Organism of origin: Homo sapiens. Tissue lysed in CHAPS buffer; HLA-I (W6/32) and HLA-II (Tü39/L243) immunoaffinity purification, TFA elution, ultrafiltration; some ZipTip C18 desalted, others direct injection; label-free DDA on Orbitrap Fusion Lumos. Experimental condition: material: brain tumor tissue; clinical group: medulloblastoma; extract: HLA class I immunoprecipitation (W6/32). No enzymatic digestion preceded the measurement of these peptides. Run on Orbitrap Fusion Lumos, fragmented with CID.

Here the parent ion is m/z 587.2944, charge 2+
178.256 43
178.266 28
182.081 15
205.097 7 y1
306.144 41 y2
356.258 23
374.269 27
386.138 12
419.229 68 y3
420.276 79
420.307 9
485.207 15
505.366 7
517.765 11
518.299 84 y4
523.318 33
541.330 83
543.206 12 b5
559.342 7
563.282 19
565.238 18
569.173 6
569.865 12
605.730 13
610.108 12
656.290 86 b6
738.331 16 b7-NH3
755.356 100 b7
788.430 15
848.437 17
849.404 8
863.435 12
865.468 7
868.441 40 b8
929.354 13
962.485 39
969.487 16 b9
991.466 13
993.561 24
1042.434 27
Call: SEPDNLVITW (99%)
Modified residues: none; Calculated monoisotopic mass: 1172.5714 Da; Intensity explained: 42%; Bonds covered: 5 of 9; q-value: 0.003; Neutral mass: 1172.574 Da; Residues the ladder does not order: S1-N5